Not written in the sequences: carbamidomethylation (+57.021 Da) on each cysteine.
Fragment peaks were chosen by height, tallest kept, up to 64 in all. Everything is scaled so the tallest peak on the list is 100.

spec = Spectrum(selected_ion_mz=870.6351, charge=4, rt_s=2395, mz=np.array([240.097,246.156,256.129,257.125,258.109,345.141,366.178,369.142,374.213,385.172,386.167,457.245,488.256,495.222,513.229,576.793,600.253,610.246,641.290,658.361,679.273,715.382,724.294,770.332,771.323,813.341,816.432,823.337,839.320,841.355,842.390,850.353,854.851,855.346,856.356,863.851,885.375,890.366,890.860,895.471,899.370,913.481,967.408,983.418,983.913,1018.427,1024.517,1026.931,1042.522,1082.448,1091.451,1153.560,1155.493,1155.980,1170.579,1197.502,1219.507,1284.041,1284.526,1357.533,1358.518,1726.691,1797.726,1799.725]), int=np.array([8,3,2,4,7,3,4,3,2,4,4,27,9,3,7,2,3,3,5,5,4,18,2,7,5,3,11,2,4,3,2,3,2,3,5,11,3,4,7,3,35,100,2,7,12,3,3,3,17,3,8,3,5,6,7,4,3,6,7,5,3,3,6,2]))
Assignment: VHEEDNDKTECPSGQAPASEQQEPTGGINQAR (confidence 99%)
PTMs: only the fixed ones; Theoretical neutral mass: 3478.5291 Da; Explained intensity: 90%; Cleavages seen: 23 of 31; Neutral mass: 3478.511 Da
Peak identities: int(EQ-18) 240.10; y2 246.16; int(PAS) 256.13; int(QQ) 257.13; int(EQ) 258.11; int(SEQ) 345.14; b3 366.18; y3 374.21; int(PASE) 385.17; int(EQQ) 386.17; y9^2+ 457.25; y4 488.26; b4 495.22; int(PASEQ) 513.23; y11-18^2+ 576.79; b5 610.25; int(PASEQQ) 641.29; y6 658.36; b11^2+ 679.27; y7 715.38; b6 724.29; b13^2+ 771.32; b22^3+ 813.34; y8 816.43; b7 839.32; b15-18^2+ 854.85; b15-17^2+ 855.35; b23^3+ 856.36; b15^2+ 863.85; b16-18^2+ 890.37; b16-17^2+ 890.86; y9-18 895.47; b16^2+ 899.37; y9 913.48; b8 967.41; b18^2+ 983.42; b18^2+ iso1 983.91; b19-17^2+ 1018.43; y10-18 1024.52; b19^2+ 1026.93; y10 1042.52; b20-18^2+ 1082.45; b20^2+ 1091.45; y11-17 1153.56; b21^2+ 1155.49; y11 1170.58; b10 1197.50; b22^2+ 1219.51; b23^2+ 1284.04; b11 1357.53; b15 1726.69; b16 1797.73

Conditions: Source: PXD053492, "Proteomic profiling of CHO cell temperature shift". Source organism: Cricetulus griseus. Sample conditions: strain: CHO-K1 (monoclonal antibody producing); material: cells; medium: SFM-II; treatment: 37 °C (no shift). Proteins were proteolysed with trypsin. Instrument used: Orbitrap Eclipse. Fragmentation used: HCD.